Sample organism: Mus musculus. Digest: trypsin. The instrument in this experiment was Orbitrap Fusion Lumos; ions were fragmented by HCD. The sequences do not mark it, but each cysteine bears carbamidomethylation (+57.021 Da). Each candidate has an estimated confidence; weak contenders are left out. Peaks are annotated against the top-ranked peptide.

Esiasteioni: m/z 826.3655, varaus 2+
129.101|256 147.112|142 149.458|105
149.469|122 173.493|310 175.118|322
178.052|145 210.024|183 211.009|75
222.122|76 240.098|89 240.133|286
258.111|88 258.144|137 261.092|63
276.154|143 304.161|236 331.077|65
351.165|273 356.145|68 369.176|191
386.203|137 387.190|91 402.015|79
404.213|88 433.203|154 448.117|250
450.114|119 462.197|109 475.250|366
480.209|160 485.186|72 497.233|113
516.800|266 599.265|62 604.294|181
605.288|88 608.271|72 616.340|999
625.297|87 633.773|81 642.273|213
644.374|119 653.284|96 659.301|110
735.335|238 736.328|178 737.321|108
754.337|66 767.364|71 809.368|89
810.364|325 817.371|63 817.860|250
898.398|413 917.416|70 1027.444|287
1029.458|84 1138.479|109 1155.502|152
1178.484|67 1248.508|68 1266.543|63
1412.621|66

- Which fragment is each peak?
  147.112	y1 +K
276.154	y2 +E
404.213	y3 +Q
475.250	y4 +A
604.294	y5 +E
735.335	y6 +M
898.398	y7 +Y
1027.444	y8 +E
1155.502	y9 +Q
642.273	y10^2+ +Q
1412.621	y11 +E
240.133	b2 +(pyro)-QK
369.176	b3 +E
497.233	b4 +Q
625.297	b5 +Q
754.337	b6 +E
917.416	b7 +Y
1248.508	b10 +MEA
129.101	y1-H2O
258.144	y2-H2O
386.203	y3-H2O
387.190	y3-NH3
1138.479	y9-NH3
1266.543	y10-NH3
633.773	y10-NH3^2+
222.122	b2-H2O
351.165	b3-H2O
480.209	b4-NH3
608.271	b5-NH3
736.328	b6-H2O
737.321	b6-NH3
817.371	prec-H2O^2+
817.860	prec-NH3^2+
240.098	int EQ-H2O
258.111	int EQ
261.092	int ME

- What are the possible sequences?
  (pyro)-QKEQQEYMEAQEK (99%)

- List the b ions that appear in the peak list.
  b2, b3, b4, b5, b6, b7 and b10.

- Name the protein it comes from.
  Guanylate-binding protein 6 (Gbp6, A0A0G2JDV3), residues 505 to 517; number of other genes with the same peptide: 4.

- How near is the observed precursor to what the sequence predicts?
  Theoretical m/z = 826.3671, thus error = -1.9 ppm.